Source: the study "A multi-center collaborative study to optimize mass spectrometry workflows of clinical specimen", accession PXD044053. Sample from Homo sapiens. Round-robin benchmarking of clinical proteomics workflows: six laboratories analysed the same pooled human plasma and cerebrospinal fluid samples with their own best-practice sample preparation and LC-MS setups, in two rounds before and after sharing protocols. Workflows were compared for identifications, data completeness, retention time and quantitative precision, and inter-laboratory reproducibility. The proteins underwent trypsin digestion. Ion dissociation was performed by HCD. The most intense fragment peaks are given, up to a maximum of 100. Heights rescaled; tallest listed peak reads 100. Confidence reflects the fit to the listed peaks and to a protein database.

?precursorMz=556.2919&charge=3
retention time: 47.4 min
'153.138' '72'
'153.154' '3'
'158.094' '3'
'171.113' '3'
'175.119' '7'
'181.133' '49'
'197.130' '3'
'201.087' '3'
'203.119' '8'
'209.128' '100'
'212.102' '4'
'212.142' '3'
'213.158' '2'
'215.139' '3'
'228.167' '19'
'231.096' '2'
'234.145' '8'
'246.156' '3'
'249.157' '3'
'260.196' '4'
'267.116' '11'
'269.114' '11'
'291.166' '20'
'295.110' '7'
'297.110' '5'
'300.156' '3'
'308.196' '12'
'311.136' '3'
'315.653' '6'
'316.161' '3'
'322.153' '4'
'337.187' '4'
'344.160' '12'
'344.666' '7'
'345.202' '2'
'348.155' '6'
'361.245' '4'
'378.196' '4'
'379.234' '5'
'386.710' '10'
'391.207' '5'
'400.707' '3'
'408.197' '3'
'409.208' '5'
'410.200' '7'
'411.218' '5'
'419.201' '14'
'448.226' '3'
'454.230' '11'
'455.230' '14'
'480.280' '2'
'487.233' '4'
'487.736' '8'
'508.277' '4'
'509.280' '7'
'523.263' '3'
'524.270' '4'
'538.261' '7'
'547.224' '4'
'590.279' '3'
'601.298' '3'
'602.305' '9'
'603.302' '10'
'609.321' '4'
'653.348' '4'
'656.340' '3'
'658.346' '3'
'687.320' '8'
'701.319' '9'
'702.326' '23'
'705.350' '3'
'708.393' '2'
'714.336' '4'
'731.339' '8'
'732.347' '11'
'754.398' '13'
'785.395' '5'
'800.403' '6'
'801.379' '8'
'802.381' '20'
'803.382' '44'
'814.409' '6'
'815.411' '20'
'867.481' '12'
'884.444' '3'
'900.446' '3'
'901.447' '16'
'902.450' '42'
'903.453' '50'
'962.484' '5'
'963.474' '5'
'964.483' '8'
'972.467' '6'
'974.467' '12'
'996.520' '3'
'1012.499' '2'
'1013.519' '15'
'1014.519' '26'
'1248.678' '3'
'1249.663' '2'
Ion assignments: [(260.196, "y2"), (361.245, "y3"), (653.348, "y5"), (754.398, "y6"), (867.481, "y7"), (1248.678, "y11"), (419.201, "b4"), (315.653, "b6^2"), (687.320, "b7"), (344.160, "b7^2"), (800.403, "b8"), (400.707, "b8^2"), (996.520, "b10-H2O"), (391.207, "a4")]
Rank 1: PPSHPNGILTEYTLK [moderate, 75%]
Measured neutral mass: 1665.854 Da